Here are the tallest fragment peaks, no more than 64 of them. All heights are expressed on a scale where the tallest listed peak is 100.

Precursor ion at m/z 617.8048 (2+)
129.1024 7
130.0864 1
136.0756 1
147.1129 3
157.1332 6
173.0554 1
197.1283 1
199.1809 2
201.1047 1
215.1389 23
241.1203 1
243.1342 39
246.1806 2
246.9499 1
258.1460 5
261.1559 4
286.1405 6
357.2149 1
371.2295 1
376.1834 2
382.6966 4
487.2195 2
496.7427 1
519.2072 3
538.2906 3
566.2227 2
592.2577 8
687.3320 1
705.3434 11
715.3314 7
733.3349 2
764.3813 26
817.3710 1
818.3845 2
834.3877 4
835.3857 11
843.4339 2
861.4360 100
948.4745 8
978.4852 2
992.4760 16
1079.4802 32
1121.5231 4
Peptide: LEMPPEYEVK
Estimated confidence: firm, 99%
Molecular formula: C56H87N11O18S; Bond coverage: 7 of 9; Protein: Coatomer subunit gamma (LOC113502389, A0A7E5WGA9); Residues: 674-683; Protein's organism: Trichoplusia ni; Residues the ladder does not order: P5-E6, Y7-E8
Peaks accounted for: [(861.4360, "y7"), (243.1342, "b2"), (764.3813, "y6"), (215.1389, "a2"), (992.4760, "y8"), (715.3314, "int PPEYEV"), (129.1024, "y1-H2O"), (382.6966, "y6(2+)"), (1121.5231, "y9"), (147.1129, "y1"), (519.2072, "int PEYE"), (538.2906, "y4"), (246.1806, "y2"), (487.2195, "int PPEY"), (843.4339, "y7-H2O"), (136.0756, "imm. Y"), (496.7427, "y8(2+)"), (357.2149, "y3-H2O"), (130.0864, "y1-NH3")]

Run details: Species listed for the study: Spodoptera frugiperda and Trichoplusia ni. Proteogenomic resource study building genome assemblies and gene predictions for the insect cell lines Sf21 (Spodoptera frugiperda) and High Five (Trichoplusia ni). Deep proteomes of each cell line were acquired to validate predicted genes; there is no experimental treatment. The sample: strain: High Five; material: cells; extract: tryptic peptides, high pH reversed-phase prefractionated; method: MaxQuant Andromeda peak list, HCD FTMS. Protease: trypsin. The peak lists were processed by MaxQuant, which moves fragments of known charge to their 1+ m/z.